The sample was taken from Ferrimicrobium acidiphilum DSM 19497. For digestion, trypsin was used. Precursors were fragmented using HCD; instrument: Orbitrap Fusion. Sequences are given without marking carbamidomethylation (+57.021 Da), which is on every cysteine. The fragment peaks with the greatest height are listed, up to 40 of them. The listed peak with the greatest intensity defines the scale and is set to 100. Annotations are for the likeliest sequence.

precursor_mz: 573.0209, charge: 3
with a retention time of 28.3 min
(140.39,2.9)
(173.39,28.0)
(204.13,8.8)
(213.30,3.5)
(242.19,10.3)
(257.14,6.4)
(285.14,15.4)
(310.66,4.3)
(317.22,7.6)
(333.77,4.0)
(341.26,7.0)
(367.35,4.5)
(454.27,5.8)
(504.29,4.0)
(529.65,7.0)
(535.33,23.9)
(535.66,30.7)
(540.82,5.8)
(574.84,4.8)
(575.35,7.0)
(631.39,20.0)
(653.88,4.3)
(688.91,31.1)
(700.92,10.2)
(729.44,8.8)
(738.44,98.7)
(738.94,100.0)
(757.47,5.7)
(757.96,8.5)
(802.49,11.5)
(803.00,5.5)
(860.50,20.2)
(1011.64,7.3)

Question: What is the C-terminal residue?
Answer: Lysine, written K.

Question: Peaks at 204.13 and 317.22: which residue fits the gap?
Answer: The spacing comes out at 113.09. That corresponds to leucine or isoleucine (L/I), residue mass 113.08.

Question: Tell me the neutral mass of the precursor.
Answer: 1716.041 Da. Working: subtract the proton mass 1.00728 from the m/z, then multiply by 3.

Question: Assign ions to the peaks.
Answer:
y2 +GK	204.13
y3 +I	317.22
y10	1011.64
y11++ +H	574.84
y12++ +I	631.39
y13++ +D	688.91
y14++ +V	738.44
y15++ +K	802.49
y15+++	535.33
b2 +LK	242.19
b3 +V	341.26
b13++	700.92
b14++ +I	757.47
y14-H2O++	729.44
b8-H2O	860.50
y15+++ isotope	535.66
y14++ isotope	738.94

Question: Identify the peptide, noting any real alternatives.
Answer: LKVDIHTARPGIVIGK (firm, 99%)